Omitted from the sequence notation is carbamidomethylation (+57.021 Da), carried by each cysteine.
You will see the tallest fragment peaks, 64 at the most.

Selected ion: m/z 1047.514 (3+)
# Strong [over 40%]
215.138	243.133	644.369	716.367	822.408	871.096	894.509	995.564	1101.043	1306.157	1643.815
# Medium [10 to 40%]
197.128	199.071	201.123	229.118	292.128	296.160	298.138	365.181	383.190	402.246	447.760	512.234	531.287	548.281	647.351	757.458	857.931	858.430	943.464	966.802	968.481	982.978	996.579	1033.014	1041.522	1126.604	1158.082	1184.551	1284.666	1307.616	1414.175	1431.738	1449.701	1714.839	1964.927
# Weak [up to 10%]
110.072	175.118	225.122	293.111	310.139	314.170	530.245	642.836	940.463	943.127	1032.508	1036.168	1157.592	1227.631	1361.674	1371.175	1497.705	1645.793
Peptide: EIASEPAELHVSYAPDFGTMTHLLENLR (0.99)
Modifications: none
Calculated monoisotopic mass: 3139.5284 Da
Explained intensity: 76%
Protein: Matrilin-4 (MATN4, O95460)
Order not shown by the fragments: E1-I2, S4-E5, P6-E8, S12-Y13, P15-D16, N26-L27
Marked peaks:
110.07,Imm-H
175.12,y1+
215.14,a2+
225.12,b2-H2O+
243.13,b2+
296.16,b3-H2O+
298.14,internal EPA
314.17,b3+
383.19,b4-H2O+
402.25,y3+
447.76,y7++
512.23,b5-H2O+
530.25,b5+
531.29,y4+
548.28,internal PAELH
642.84,y11++
644.37,y5+
647.35,internal PAELHV
716.37,y12++
757.46,y6+
822.41,y14++
857.93,y15++
858.43,y15++ iso1
894.51,y7+
940.46,b9+
943.13,y25+++
966.80,y26+++
982.98,y17++
995.56,y8+
1032.51,y18++
1041.52,p-H2O+++
1101.04,y19++
1126.60,y9+
1157.59,y20++
1227.63,y10+
1284.67,y11+
1306.16,y23++
1361.67,y24-H2O++
1414.18,y25++
1431.74,y12+
1449.70,y26++
1497.71,b14+
1643.82,y14+
1714.84,y15+
1964.93,y17+

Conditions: The material is from Homo sapiens. The peptides result from digestion with trypsin. Fragmentation | HCD.